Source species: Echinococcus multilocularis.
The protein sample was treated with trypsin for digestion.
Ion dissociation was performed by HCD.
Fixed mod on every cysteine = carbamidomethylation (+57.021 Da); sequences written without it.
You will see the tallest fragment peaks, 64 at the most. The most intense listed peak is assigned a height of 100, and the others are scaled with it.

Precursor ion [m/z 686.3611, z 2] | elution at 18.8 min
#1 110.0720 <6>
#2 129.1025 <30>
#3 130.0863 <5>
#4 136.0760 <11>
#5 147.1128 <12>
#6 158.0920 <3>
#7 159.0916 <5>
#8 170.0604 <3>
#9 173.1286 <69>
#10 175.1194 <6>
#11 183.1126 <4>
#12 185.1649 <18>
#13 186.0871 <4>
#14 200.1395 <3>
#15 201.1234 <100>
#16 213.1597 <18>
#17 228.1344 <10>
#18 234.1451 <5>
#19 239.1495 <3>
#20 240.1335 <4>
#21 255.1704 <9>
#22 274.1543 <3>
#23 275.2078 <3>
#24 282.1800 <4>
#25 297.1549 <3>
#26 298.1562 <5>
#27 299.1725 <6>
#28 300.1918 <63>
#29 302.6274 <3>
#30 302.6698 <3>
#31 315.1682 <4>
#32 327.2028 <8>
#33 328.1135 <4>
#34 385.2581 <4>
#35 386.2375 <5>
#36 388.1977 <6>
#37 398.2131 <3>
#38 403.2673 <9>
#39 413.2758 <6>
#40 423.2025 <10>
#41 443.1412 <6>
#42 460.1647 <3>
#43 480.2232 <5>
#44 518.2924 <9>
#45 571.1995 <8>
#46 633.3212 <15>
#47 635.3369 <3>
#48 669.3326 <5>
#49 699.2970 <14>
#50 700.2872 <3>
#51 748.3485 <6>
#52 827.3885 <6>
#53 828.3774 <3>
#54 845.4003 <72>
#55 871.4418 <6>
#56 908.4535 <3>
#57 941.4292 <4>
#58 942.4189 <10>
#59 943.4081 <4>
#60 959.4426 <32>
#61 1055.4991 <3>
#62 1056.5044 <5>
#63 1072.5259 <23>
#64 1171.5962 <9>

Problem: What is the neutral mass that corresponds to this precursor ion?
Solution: The calculation (m/z − 1.00728) × 2 returns 1370.708 Da.

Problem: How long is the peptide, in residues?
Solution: The peptide is 12 residues long.

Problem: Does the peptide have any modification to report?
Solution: Modifications to report: none.

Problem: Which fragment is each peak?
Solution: 147.1128 [y1 +K]; 275.2078 [y2 +K]; 403.2673 [y3 +Q]; 518.2924 [y4 +D]; 633.3212 [y5 +D]; 748.3485 [y6 +D]; 845.4003 [y7 +P]; 423.2025 [y7^2+]; 959.4426 [y8 +N]; 480.2232 [y8^2+]; 1072.5259 [y9 +L]; 1171.5962 [y10 +V]; 201.1234 [b2 +SI]; 300.1918 [b3 +V]; 413.2758 [b4 +L]; 129.1025 [y1-H2O]; 130.0863 [y1-NH3]; 385.2581 [y3-H2O]; 386.2375 [y3-NH3]; 827.3885 [y7-H2O]; 828.3774 [y7-NH3]; 941.4292 [y8-H2O]; 942.4189 [y8-NH3]; 1055.4991 [y9-NH3]; 183.1126 [b2-H2O]; 282.1800 [b3-H2O]; 173.1286 [a2]; 185.1649 [internal IV-CO]; 200.1395 [internal LN-CO]; 213.1597 [internal IV]; 228.1344 [internal LN]; 327.2028 [internal VLN]; 328.1135 [internal PDD]; 443.1412 [internal PDDD]; 571.1995 [internal PDDDQ]; 699.2970 [internal PDDDQK]

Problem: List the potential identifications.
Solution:
1. SIVLNPDDDQKK: 0.99

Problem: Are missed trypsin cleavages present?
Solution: 1 missed, following K11.

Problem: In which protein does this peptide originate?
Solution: Proliferation associated protein 2G4 (EmuJ_000781200, A0A068YAE1), residues 202 to 213; the same sequence is also encoded elsewhere (other genes: 1).

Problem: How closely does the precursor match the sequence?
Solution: Taking 686.3594 as the calculated m/z, the error equals +2.5 ppm.

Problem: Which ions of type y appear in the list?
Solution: y1, y2, y3, y4, y5, y6, y7, y8, y9 and y10.